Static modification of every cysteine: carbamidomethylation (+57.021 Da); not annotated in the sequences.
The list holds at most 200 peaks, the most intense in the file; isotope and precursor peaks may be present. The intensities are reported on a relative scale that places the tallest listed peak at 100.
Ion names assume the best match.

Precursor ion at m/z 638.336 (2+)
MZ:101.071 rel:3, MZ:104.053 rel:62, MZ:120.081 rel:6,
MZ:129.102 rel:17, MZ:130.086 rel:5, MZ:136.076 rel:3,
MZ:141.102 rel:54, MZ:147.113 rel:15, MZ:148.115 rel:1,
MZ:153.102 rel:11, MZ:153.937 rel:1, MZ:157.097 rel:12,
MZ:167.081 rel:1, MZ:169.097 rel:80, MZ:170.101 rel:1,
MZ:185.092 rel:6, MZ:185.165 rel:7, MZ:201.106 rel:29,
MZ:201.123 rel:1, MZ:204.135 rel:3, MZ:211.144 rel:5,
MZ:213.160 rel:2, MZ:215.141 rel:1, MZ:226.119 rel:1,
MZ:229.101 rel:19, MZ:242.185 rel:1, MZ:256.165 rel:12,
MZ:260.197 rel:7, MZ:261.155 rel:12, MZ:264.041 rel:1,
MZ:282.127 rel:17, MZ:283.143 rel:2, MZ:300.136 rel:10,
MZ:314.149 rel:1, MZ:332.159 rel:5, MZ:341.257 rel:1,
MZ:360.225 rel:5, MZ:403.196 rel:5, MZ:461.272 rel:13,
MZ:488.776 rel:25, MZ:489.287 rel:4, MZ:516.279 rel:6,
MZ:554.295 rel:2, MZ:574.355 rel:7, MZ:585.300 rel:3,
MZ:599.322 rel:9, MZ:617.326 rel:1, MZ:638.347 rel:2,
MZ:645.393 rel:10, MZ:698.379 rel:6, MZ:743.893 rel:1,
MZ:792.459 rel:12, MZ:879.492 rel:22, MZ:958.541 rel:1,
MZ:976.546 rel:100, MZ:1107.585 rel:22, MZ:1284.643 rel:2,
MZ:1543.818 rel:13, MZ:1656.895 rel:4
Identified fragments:
147.113: y_1 +K
204.135: y_2 +G
261.155: y_3 +G
360.225: y_4 +V
461.272: y_5 +T
574.355: y_6 +L
645.393: y_7 +A
792.459: y_8 +F
879.492: y_9 +S
976.546: y_10 +P
488.776: y_10^2
1107.585: y_11 +M
554.295: y_11^2
169.097: b_2 +AP
300.136: b_3 +M
129.102: y_1-18
130.086: y_1-17
958.541: y_10-18
282.127: b_3-18
141.102: a_2
157.097: int. VG
167.081: int. PS-18
185.092: int. PS
201.106: int. PM-28
201.123: int. TV
215.141: int. LT
229.101: int. PM
314.149: int. PSF-18
332.159: int. PSF
403.196: int. PSFA
516.279: int. PSFAL
617.326: int. PSFALT
104.053: imm. M
120.081: imm. F
148.115: y_1+i
170.101: b_2+i
Putative IDs:
1) APMPSFALTVGGK 90%
Modifications: none
Calculated monoisotopic mass: 1274.6693 Da
Intensity explained: 85%
From protein: Uncharacterized protein (NVIE_017090, A0A060HS38)
Position in protein: 27-39
Species: Nitrososphaera viennensis
Precursor neutral mass: 1274.657 Da

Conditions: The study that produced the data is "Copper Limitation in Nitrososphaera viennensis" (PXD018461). Sample from Nitrososphaera viennensis EN76. The sample: strain: EN76; material: cells; treatment: copper limitation (TETA chelator); time: 13 days; extract: TRIzol protein extract. enzyme=trypsin. MS/MS acquired on Q Exactive Plus. Multiply charged fragments may be listed at their singly charged m/z, since the data were charge-deconvoluted.